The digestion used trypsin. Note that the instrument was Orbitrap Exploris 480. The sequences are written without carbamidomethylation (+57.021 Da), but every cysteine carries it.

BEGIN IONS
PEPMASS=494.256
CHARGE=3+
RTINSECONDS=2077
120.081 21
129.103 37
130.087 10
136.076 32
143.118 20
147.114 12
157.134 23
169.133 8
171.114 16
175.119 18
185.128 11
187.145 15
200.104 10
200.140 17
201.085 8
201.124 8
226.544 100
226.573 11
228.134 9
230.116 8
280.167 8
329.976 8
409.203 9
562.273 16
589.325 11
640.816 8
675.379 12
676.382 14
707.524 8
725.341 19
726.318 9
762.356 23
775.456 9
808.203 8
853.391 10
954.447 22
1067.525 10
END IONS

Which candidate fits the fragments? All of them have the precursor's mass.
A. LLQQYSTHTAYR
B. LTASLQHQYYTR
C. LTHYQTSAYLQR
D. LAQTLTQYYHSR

D: LAQTLTQYYHSR. Matching b and y ions: 1 for A, 1 for B, 1 for C and 7 for D.

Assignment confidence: 99%
Fragment annotation:
136.076	imm. Y
157.134	a2
954.447	y7
725.341	y5
175.119	y1
562.273	y4
185.128	b2
1067.525	y8
853.391	y6